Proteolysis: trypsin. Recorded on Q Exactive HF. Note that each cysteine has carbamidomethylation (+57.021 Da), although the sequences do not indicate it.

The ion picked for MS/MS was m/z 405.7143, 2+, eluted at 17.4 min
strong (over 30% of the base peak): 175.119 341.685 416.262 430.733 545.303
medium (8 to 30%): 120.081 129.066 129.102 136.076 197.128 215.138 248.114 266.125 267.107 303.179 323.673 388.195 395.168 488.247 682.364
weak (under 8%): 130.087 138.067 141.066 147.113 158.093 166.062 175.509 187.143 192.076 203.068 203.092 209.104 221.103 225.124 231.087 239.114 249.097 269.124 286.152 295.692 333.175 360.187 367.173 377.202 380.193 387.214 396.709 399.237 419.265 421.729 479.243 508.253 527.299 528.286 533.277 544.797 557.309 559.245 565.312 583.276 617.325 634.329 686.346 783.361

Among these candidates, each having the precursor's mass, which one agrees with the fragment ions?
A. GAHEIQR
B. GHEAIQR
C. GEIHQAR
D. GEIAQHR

A, that is, GAHEIQR.

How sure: high
Peak assignments: {"y1": 175.119, "y2": 303.179, "y3": 416.262, "y4": 545.303, "y5": 682.364, "y5^2": 341.685, "y6^2": 377.202, "b2": 129.066, "b3": 266.125, "b4": 395.168, "b5": 508.253, "y1-NH3": 158.093, "y2-NH3": 286.152, "y3-NH3": 399.237, "y4-H2O": 527.299, "y5-NH3^2": 333.175, "b3-H2O": 248.114, "a4": 367.173, "precursor-H2O^2": 396.709, "int. AH": 209.104, "int. HE-CO": 239.114, "int. HE-H2O": 249.097, "int. HE": 267.107, "int. HEI": 380.193}